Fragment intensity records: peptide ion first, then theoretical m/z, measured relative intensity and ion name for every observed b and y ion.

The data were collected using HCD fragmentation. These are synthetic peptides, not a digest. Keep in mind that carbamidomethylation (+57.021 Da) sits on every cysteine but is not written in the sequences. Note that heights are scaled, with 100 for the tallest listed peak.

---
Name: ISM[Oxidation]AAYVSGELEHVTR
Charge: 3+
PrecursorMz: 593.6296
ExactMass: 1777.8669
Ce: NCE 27
mz: [175.119, 201.123, 276.167, 348.159, 375.235, 377.714, 419.196, 470.746, 512.294, 514.262, 563.796, 641.337, 645.328, 653.296, 680.846, 716.365, 752.361, 752.365, 754.421, 789.883, 833.399, 883.463, 940.485, 1027.517, 1126.585, 1289.648, 1431.723]
h: [10, 26, 9, 8, 9, 5, 12, 14, 16, 57, 49, 16, 79, 8, 69, 100, 3, 3, 14, 50, 74, 5, 20, 57, 15, 10, 3]
annotation: ["y1", "b2", "y2", "b3", "y3", "y6(2+)", "b4", "y8(2+)", "y4", "y9(2+)", "y10(2+)", "y5", "y11(2+)", "b6", "y12(2+)", "y13(2+)", "b14(2+)", "b7", "y6", "y14(2+)", "y15(2+)", "y7", "y8", "y9", "y10", "y11", "y13"]

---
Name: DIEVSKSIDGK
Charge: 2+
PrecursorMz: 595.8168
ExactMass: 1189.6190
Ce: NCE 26
mz: [147.113, 204.134, 229.118, 319.161, 358.161, 417.240, 432.245, 457.229, 481.761, 519.277, 538.303, 544.261, 647.372, 672.356, 734.404, 759.388, 833.473, 872.472, 962.515, 987.499, 1044.521]
h: [12, 100, 68, 13, 83, 10, 5, 21, 90, 24, 38, 10, 17, 2, 89, 11, 60, 4, 71, 56, 2]
annotation: ["y1", "y2", "b2", "y3", "b3", "y8(2+)", "y4", "b4", "y9(2+)", "y5", "y10(2+)", "b5", "y6", "b6", "y7", "b7", "y8", "b8", "y9", "b9", "b10"]

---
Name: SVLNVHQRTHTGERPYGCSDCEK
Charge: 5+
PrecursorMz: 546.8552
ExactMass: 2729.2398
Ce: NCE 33
mz: [147.113, 187.108, 436.186, 638.245, 651.616, 694.302, 729.293, 739.989, 773.011, 779.817, 811.026]
h: [26, 52, 25, 5, 13, 48, 9, 100, 45, 23, 46]
annotation: ["y1", "b2", "y3", "y5", "y16(3+)", "y17(3+)", "y12(2+)", "y18(3+)", "y19(3+)", "y13(2+)", "y20(3+)"]

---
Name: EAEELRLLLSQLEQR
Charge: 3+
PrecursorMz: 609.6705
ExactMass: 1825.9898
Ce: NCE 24
mz: [175.119, 201.087, 273.156, 303.178, 330.130, 337.185, 380.701, 421.224, 432.220, 437.243, 459.172, 477.766, 493.785, 534.308, 545.304, 550.327, 572.256, 577.824, 628.378, 641.854, 673.363, 684.920, 698.396, 728.357, 749.441, 760.395, 762.917, 813.962, 841.441, 849.481, 873.479, 954.525, 986.563, 1067.609, 1099.647, 1154.642, 1282.700]
h: [7, 13, 6, 18, 3, 8, 31, 6, 60, 17, 2, 13, 2, 10, 77, 1, 1, 6, 19, 4, 40, 27, 4, 2, 31, 100, 1, 56, 10, 8, 49, 14, 2, 9, 1, 2, 2]
annotation: ["y1", "b2", "y4(2+)", "y2", "b3", "y5(2+)", "y6(2+)", "b7(2+)", "y3", "y7(2+)", "b4", "b8(2+)", "y8(2+)", "b9(2+)", "y4", "y9(2+)", "b5", "b10(2+)", "y10(2+)", "b11(2+)", "y5", "y11(2+)", "b12(2+)", "b6", "y12(2+)", "y6", "b13(2+)", "y13(2+)", "b7", "y14(2+)", "y7", "b8", "y8", "b9", "y9", "b10", "b11"]

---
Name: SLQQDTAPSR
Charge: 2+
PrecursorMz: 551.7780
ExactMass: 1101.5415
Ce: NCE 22
mz: [175.119, 201.123, 262.151, 323.661, 329.182, 359.204, 387.691, 430.241, 451.720, 457.241, 508.262, 531.289, 572.267, 646.315, 673.315, 744.352, 774.374, 841.405, 902.433, 928.437]
h: [2, 22, 2, 1, 21, 47, 1, 18, 100, 9, 6, 19, 9, 28, 6, 10, 46, 1, 20, 1]
annotation: ["y1", "b2", "y2", "y6(2+)", "b3", "y3", "y7(2+)", "y4", "y8(2+)", "b4", "y9(2+)", "y5", "b5", "y6", "b6", "b7", "y7", "b8", "y8", "b9"]

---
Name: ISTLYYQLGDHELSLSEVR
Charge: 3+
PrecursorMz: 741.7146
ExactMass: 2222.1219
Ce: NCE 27
mz: [175.119, 201.123, 274.187, 302.171, 302.177, 403.230, 415.255, 490.262, 535.285, 578.318, 603.346, 621.310, 677.852, 690.378, 710.841, 741.881, 803.462, 823.413, 869.440, 904.944, 932.505, 961.486, 1012.010, 1055.526, 1069.564, 1184.591, 1241.612, 1354.696, 1420.674, 1482.755, 1645.818]
h: [4, 16, 9, 9, 9, 2, 4, 6, 3, 2, 4, 11, 16, 12, 1, 23, 6, 66, 1, 100, 5, 30, 40, 40, 6, 3, 11, 5, 1, 1, 1]
annotation: ["y1", "b2", "y2", "b3", "y5(2+)", "y3", "b4", "y4", "y9(2+)", "b5", "y5", "y11(2+)", "y12(2+)", "y6", "b12(2+)", "y13(2+)", "y7", "y14(2+)", "b7", "y15(2+)", "y8", "y16(2+)", "y17(2+)", "y18(2+)", "y9", "y10", "y11", "y12", "b12", "y13", "y14"]

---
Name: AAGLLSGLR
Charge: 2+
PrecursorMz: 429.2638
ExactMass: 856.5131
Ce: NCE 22
mz: [143.081, 175.119, 200.103, 273.174, 288.203, 313.187, 329.716, 345.224, 358.227, 393.745, 426.271, 432.257, 513.303, 545.341, 658.425, 715.446, 786.483]
h: [34, 4, 20, 4, 1, 31, 3, 13, 5, 8, 12, 66, 2, 100, 15, 88, 5]
annotation: ["b2", "y1", "b3", "y5(2+)", "y2", "b4", "y6(2+)", "y3", "y7(2+)", "y8(2+)", "b5", "y4", "b6", "y5", "y6", "y7", "y8"]

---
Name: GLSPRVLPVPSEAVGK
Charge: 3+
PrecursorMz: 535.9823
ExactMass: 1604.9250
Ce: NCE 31
mz: [147.113, 171.113, 204.134, 258.145, 305.687, 344.187, 355.198, 362.229, 374.240, 410.756, 460.290, 503.282, 511.299, 590.314, 610.367, 674.901, 687.367, 718.417, 723.451, 883.488, 919.572]
h: [9, 17, 6, 3, 2, 59, 2, 12, 5, 63, 4, 7, 2, 16, 9, 7, 100, 18, 42, 8, 26]
annotation: ["y1", "b2", "y2", "b3", "b6(2+)", "y7(2+)", "b4", "b7(2+)", "y4", "b8(2+)", "b9(2+)", "y5", "b5", "y6", "b6", "y13(2+)", "y7", "y14(2+)", "b7", "y9", "b9"]

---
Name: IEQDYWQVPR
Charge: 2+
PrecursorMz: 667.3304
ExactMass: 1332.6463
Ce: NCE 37
mz: [175.119, 243.134, 272.172, 371.240, 486.219, 499.299, 685.378, 848.441, 963.468, 1091.527, 1220.569]
h: [32, 27, 100, 36, 4, 52, 66, 77, 57, 56, 24]
annotation: ["y1", "b2", "y2", "y3", "b4", "y4", "y5", "y6", "y7", "y8", "y9"]

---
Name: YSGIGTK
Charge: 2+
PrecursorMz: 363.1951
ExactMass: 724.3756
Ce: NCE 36
mz: [147.113, 248.160, 251.103, 305.182, 418.266, 475.287, 562.320]
h: [100, 41, 7, 82, 11, 25, 44]
annotation: ["y1", "y2", "b2", "y3", "y4", "y5", "y6"]

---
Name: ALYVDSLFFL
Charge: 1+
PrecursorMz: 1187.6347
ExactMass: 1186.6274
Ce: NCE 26
mz: [185.128, 348.192, 426.239, 447.260, 562.287, 649.319, 762.403, 909.472, 1056.540]
h: [9, 100, 17, 30, 61, 81, 81, 88, 45]
annotation: ["b2", "b3", "y3", "b4", "b5", "b6", "b7", "b8", "b9"]